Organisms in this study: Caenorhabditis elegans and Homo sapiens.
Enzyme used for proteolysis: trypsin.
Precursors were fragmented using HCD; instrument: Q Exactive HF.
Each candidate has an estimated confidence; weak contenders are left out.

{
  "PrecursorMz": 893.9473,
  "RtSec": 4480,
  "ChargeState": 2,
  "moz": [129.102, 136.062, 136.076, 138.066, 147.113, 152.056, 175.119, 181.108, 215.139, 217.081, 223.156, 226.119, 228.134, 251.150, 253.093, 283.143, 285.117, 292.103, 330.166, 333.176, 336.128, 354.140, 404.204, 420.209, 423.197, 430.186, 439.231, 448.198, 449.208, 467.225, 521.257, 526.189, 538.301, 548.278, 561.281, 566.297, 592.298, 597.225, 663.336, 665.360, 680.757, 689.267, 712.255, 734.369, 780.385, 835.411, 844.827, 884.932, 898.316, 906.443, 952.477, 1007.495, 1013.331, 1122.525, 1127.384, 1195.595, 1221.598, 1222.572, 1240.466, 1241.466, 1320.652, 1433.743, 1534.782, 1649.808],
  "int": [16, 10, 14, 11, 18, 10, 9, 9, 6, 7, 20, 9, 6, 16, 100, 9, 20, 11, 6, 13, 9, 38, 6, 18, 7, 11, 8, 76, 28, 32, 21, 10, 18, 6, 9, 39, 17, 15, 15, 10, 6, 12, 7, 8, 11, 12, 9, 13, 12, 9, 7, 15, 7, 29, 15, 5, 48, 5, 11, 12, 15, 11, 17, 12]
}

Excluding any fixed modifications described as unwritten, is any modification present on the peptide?
None to report.

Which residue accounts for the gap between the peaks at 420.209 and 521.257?
A residue mass of 101.048, that of threonine (T), matches the observed gap of 101.048.

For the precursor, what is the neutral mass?
By the relation M = (m/z − 1.00728) × 2, M is 1785.880 Da.

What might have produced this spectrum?
HDTLVVDTATAAATSGEK (confidence 99%)

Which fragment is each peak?
129.102 = y(1)-H2O+; 147.113 = y(1)+; 215.139 = internal-TL; 217.081 = internal-DT; 253.093 = b(2)+; 330.166 = internal-DTL; 333.176 = y(3)+; 336.128 = b(3)-H2O+; 354.140 = b(3)+; 420.209 = y(4)+; 439.231 = a(4)+; 449.208 = b(4)-H2O+; 467.225 = b(4)+; 521.257 = y(5)+; 538.301 = a(5)+; 548.278 = b(5)-H2O+; 566.297 = b(5)+; 592.298 = y(6)+; 663.336 = y(7)+; 665.360 = b(6)+; 734.369 = y(8)+; 780.385 = b(7)+; 835.411 = y(9)+; 884.932 = prec-H2O++; 906.443 = y(10)+; 952.477 = b(9)+; 1007.495 = y(11)+; 1122.525 = y(12)+; 1195.595 = b(12)+; 1221.598 = y(13)+; 1320.652 = y(14)+; 1433.743 = y(15)+; 1534.782 = y(16)+; 1649.808 = y(17)+

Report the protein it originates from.
Ubiquitin-like protein 1-ribosomal protein eS31 fusion protein (rps-27A, P37165, Caenorhabditis elegans), residues 139 to 156.